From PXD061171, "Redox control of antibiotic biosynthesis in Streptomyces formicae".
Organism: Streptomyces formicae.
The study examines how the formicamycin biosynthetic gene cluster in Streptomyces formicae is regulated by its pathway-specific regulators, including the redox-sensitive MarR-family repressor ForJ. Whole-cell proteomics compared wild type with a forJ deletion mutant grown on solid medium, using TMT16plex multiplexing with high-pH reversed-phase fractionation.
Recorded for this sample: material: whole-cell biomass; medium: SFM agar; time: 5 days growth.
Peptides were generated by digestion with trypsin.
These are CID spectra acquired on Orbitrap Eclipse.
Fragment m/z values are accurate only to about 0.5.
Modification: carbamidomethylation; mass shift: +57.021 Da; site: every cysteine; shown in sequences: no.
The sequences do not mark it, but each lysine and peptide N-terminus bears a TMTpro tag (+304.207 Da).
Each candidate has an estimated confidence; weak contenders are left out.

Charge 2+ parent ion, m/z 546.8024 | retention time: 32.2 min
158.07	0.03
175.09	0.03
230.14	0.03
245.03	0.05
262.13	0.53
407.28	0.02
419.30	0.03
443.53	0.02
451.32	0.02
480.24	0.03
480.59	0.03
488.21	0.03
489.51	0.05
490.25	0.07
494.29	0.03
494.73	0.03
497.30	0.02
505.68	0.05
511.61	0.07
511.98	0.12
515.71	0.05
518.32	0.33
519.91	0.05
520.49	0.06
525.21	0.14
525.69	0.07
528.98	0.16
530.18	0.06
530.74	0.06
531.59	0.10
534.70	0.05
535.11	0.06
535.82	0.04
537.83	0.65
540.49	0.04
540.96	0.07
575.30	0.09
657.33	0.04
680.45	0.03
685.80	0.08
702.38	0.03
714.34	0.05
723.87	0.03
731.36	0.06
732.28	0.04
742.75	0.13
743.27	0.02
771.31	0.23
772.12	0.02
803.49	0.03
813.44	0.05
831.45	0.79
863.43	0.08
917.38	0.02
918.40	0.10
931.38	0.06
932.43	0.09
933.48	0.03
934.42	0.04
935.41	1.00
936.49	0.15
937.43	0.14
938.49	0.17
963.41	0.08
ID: GGVPSESR [99%]
Modifications: only the fixed ones
Molecular formula: C39[13C]7H78N12[15N]2O16
Calculated mass: 1091.5896 Da
Matched intensity: 42%
Backbone bonds with an ion: 6 of 7
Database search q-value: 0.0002
Precursor neutral mass: 1091.590 Da
Assignments: b6 = 831.45, prec-H2O^2 = 537.83, y2 = 262.13, b3 = 518.32, b7 = 918.40, y5 = 575.30, a3 = 490.25, y7 = 731.36, y7-NH3 = 714.34, b6-H2O = 813.44, y6-NH3 = 657.33, a6 = 803.49, y1 = 175.09, b2 = 419.30, y1-NH3 = 158.07, b5 = 702.38